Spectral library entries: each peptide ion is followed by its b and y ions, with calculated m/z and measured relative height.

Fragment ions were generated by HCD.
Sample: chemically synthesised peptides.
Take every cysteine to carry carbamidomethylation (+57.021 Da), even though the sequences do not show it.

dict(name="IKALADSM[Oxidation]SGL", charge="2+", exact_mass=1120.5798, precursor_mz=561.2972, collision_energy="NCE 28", mz_array=[132.102, 189.123, 242.186, 276.155, 313.223, 350.205, 423.191, 423.723, 426.307, 495.750, 497.345, 504.755, 510.223, 612.372, 625.250, 696.287, 699.404, 809.371, 846.439, 880.408, 933.471, 990.492, 1008.503], intensity_array=[8745, 10000, 5420, 5977, 3445, 357, 1760, 1174, 3354, 1893, 3662, 631, 2732, 4282, 1490, 3057, 2363, 803, 4563, 2219, 4172, 5688, 3171], ann=["y(1)", "y(2)", "b(2)", "y(3)", "b(3)", "b(7)^2", "y(4)", "b(8)^2", "b(4)", "b(10)^2", "b(5)", "y(10)^2", "y(5)", "b(6)", "y(6)", "y(7)", "b(7)", "y(8)", "b(8)", "y(9)", "b(9)", "b(10)", "y(10)"])

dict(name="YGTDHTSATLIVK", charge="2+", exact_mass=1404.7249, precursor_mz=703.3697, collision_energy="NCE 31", mz_array=[147.113, 221.092, 246.181, 322.140, 359.265, 437.167, 467.699, 472.349, 485.290, 524.241, 542.803, 573.397, 574.226, 580.783, 593.327, 621.838, 644.434, 675.273, 731.466, 762.305, 832.514, 833.342, 934.390, 969.573, 1047.474, 1084.600, 1160.558, 1259.627], intensity_array=[8740, 1512, 10000, 537, 1912, 924, 718, 747, 2874, 1225, 1183, 392, 2556, 417, 1378, 2494, 416, 1869, 2512, 674, 4146, 1644, 4014, 1592, 7617, 406, 5181, 1076], ann=["y(1)", "b(2)", "y(2)", "b(3)", "y(3)", "b(4)", "b(9)^2", "y(4)", "y(9)^2", "b(10)^2", "y(10)^2", "y(5)", "b(5)", "b(11)^2", "y(11)^2", "y(12)^2", "y(6)", "b(6)", "y(7)", "b(7)", "y(8)", "b(8)", "b(9)", "y(9)", "b(10)", "y(10)", "b(11)", "b(12)"])

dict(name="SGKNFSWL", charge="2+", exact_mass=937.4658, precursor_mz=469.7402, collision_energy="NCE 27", mz_array=[132.102, 145.061, 273.156, 311.153, 318.181, 387.199, 404.193, 405.213, 534.267, 552.282, 621.299, 794.420, 807.378, 851.441], intensity_array=[10000, 775, 780, 665, 3784, 1268, 1482, 269, 2861, 64, 9668, 728, 4868, 612], ann=["y(1)", "b(2)", "b(3)", "b(6)^2", "y(2)", "b(4)", "b(7)^2", "y(3)", "b(5)", "y(4)", "b(6)", "y(6)", "b(7)", "y(7)"])

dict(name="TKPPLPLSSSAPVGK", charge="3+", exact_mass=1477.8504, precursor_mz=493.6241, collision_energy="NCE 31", mz_array=[147.113, 200.631, 204.134, 230.150, 269.173, 317.700, 323.182, 327.203, 374.242, 400.255, 424.255, 471.293, 471.766, 537.340, 558.325, 625.361, 645.357, 732.389, 747.476, 834.508, 845.473, 942.525], intensity_array=[1278, 285, 1787, 2225, 393, 3555, 312, 639, 746, 5347, 1541, 1283, 2856, 2878, 3247, 5996, 3879, 10000, 655, 371, 2350, 1324], ann=["y(1)", "y(4)^2", "y(2)", "b(2)", "b(5)^2", "b(6)^2", "y(7)^2", "b(3)", "b(7)^2", "y(4)", "b(4)", "y(5)", "y(10)^2", "b(5)", "y(6)", "y(13)^2", "y(7)", "y(8)", "b(7)", "b(8)", "y(9)", "y(10)"])

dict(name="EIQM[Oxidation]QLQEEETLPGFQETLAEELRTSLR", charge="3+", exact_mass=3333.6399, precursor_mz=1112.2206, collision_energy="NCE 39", mz_array=[175.119, 243.134, 288.203, 371.193, 373.238, 375.235, 437.759, 476.283, 518.228, 537.799, 644.865, 646.286, 709.386, 745.468, 773.415, 846.949, 874.510, 923.987, 980.529, 1031.052, 1095.574, 1160.095, 1224.616, 1288.646, 1345.188], intensity_array=[6982, 1724, 605, 3176, 709, 1178, 523, 2195, 1343, 735, 1702, 969, 1029, 1575, 1078, 963, 1001, 10000, 1206, 1974, 1726, 1417, 2034, 1171, 825], ann=["y(1)", "b(2)", "y(2)", "b(3)", "y(6)^2", "y(3)", "y(7)^2", "y(4)", "b(4)", "y(9)^2", "y(11)^2", "b(5)", "y(12)^2", "y(6)", "y(13)^2", "y(14)^2", "y(7)", "y(16)^2", "y(17)^2", "y(18)^2", "y(19)^2", "y(20)^2", "y(21)^2", "y(22)^2", "y(23)^2"])

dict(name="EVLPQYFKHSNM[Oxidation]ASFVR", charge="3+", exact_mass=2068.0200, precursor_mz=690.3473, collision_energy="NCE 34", mz_array=[175.119, 229.118, 274.187, 342.202, 421.256, 508.288, 532.751, 579.325, 596.798, 670.332, 672.341, 726.360, 751.864, 815.893, 840.403, 864.420, 920.962, 927.435, 1064.494, 1192.589, 1339.658, 1502.721], intensity_array=[2764, 10000, 266, 376, 582, 1569, 2017, 1617, 986, 1316, 501, 632, 3289, 1438, 762, 5400, 381, 2192, 2988, 700, 381, 378], ann=["y(1)", "b(2)", "y(2)", "b(3)", "y(3)", "y(4)", "y(9)^2", "y(5)", "y(10)^2", "y(11)^2", "b(11)^2", "y(6)", "y(12)^2", "y(13)^2", "y(7)", "y(14)^2", "y(15)^2", "y(8)", "y(9)", "y(10)", "y(11)", "y(12)"])

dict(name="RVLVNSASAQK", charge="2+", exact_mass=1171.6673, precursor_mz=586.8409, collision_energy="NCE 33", mz_array=[147.113, 275.171, 335.206, 346.208, 414.240, 433.241, 468.329, 582.372, 669.404, 740.441, 827.473, 898.510, 1026.569], intensity_array=[6729, 2255, 1101, 1969, 1576, 1721, 2827, 2585, 3831, 5874, 7012, 10000, 7192], ann=["y(1)", "y(2)", "b(6)^2", "y(3)", "b(8)^2", "y(4)", "b(4)", "b(5)", "b(6)", "b(7)", "b(8)", "b(9)", "b(10)"])

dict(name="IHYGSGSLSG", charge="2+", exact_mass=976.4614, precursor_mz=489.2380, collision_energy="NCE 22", mz_array=[163.071, 251.150, 276.155, 351.664, 363.187, 408.206, 414.214, 420.209, 432.696, 451.722, 471.235, 507.241, 558.267, 564.262, 615.289, 702.321, 727.326, 815.405, 864.385, 902.437], intensity_array=[10000, 612, 583, 366, 67, 1548, 240, 204, 12, 5703, 487, 27, 111, 36, 181, 1711, 123, 4031, 17, 38], ann=["y(2)", "b(2)", "y(3)", "b(7)^2", "y(4)", "b(8)^2", "b(3)", "y(5)", "y(9)^2", "b(9)^2", "b(4)", "y(6)", "b(5)", "y(7)", "b(6)", "b(7)", "y(8)", "b(8)", "y(9)", "b(9)"])

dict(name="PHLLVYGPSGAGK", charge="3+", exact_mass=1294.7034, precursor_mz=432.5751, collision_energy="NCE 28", mz_array=[147.113, 204.134, 231.147, 235.119, 258.642, 275.171, 280.681, 287.153, 332.193, 348.203, 362.213, 368.685, 390.724, 419.225, 461.287, 516.278, 560.355, 573.299, 575.306, 723.419, 736.362, 780.440, 835.431], intensity_array=[1285, 979, 228, 3953, 8091, 475, 232, 1814, 2251, 2744, 346, 1648, 213, 4846, 7788, 7891, 10000, 9736, 414, 884, 3728, 1744, 258], ann=["y(1)", "y(2)", "b(4)^2", "b(2)", "y(6)^2", "y(3)", "b(5)^2", "y(7)^2", "y(4)", "b(3)", "b(6)^2", "y(8)^2", "b(7)^2", "y(5)", "b(4)", "y(6)", "b(5)", "y(7)", "b(12)^2", "b(6)", "y(8)", "b(7)", "y(9)"])

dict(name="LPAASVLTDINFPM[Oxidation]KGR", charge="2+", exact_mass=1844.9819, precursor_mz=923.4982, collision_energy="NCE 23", mz_array=[232.140, 353.218, 539.319, 604.324, 652.403, 747.393, 751.392, 753.451, 782.911, 818.430, 865.435, 866.956, 868.477, 978.519, 981.562, 1093.546, 1095.604, 1194.594, 1242.673, 1307.678, 1493.778], intensity_array=[1622, 1382, 4402, 8496, 4741, 1234, 3357, 1411, 1671, 2603, 6084, 6470, 6543, 7593, 4585, 4785, 1069, 10000, 3682, 6768, 1663], ann=["y(2)", "b(4)", "b(6)", "y(5)", "b(7)", "y(13)^2", "y(6)", "b(8)", "y(14)^2", "y(15)^2", "y(7)", "y(16)^2", "b(9)", "y(8)", "b(10)", "y(9)", "b(11)", "y(10)", "b(12)", "y(11)", "y(13)"])

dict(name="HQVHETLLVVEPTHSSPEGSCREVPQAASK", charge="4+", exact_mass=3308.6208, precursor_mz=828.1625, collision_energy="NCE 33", mz_array=[147.113, 234.145, 266.125, 305.182, 316.151, 365.193, 366.675, 376.219, 423.217, 479.759, 502.252, 529.293, 578.827, 601.330, 609.620, 631.295, 643.349, 645.317, 675.653, 718.668, 732.342, 758.365, 801.881, 822.408, 845.397, 913.926, 958.510, 964.450, 978.810, 982.486, 1012.976, 1015.508, 1057.579, 1077.498, 1127.032, 1156.647, 1176.566, 1285.690, 1515.722, 1602.754], intensity_array=[2065, 3008, 4021, 1304, 742, 2045, 3230, 1088, 7544, 10000, 609, 5620, 1299, 3921, 1940, 1008, 1237, 1119, 3911, 753, 721, 1317, 1760, 1334, 5049, 2468, 3965, 1056, 515, 1203, 9146, 669, 2986, 1533, 2106, 1022, 1381, 1222, 1216, 656], ann=["y(1)", "y(2)", "b(2)", "y(3)", "b(5)^2", "b(3)", "b(6)^2", "y(4)", "b(7)^2", "b(8)^2", "b(4)", "b(9)^2", "b(10)^2", "y(6)", "y(17)^3", "b(5)", "b(11)^2", "y(12)^2", "y(19)^3", "y(20)^3", "b(6)", "y(14)^2", "y(15)^2", "y(23)^3", "y(16)^2", "y(17)^2", "b(8)", "y(18)^2", "b(26)^3", "y(27)^3", "y(19)^2", "y(28)^3", "b(9)", "y(20)^2", "y(21)^2", "b(10)", "y(22)^2", "b(11)", "y(14)", "y(15)"])

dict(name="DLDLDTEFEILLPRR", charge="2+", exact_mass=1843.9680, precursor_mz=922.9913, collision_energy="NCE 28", mz_array=[175.119, 229.118, 344.145, 428.273, 457.229, 522.322, 541.357, 572.256, 586.843, 637.367, 654.441, 673.304, 694.880, 751.422, 767.525, 802.346, 808.936, 865.478, 896.568, 949.415, 1043.636, 1078.458, 1172.679, 1191.542, 1304.626, 1388.753, 1670.864], intensity_array=[1051, 341, 1027, 1097, 167, 947, 468, 283, 307, 10000, 388, 179, 657, 8823, 586, 297, 1016, 8452, 235, 195, 402, 416, 150, 348, 234, 146, 296], ann=["y(1)", "b(2)", "b(3)", "y(3)", "b(4)", "y(8)^2", "y(4)", "b(5)", "y(9)^2", "y(10)^2", "y(5)", "b(6)", "y(11)^2", "y(12)^2", "y(6)", "b(7)", "y(13)^2", "y(14)^2", "y(7)", "b(8)", "y(8)", "b(9)", "y(9)", "b(10)", "b(11)", "y(11)", "b(14)"])

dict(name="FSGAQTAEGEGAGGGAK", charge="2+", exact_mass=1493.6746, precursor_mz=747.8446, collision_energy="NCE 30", mz_array=[147.113, 235.108, 275.171, 292.129, 332.193, 363.166, 389.214, 460.251, 491.225, 517.273, 592.273, 646.315, 663.310, 703.337, 832.380, 903.417, 1004.464, 1132.523, 1203.560, 1260.582], intensity_array=[1116, 990, 449, 2605, 754, 2278, 2203, 609, 1571, 3999, 558, 1260, 592, 6938, 6729, 8032, 10000, 3398, 804, 1266], ann=["y(1)", "b(2)", "y(3)", "b(3)", "y(4)", "b(4)", "y(5)", "y(6)", "b(5)", "y(7)", "b(6)", "y(8)", "b(7)", "y(9)", "y(10)", "y(11)", "y(12)", "y(13)", "y(14)", "y(15)"])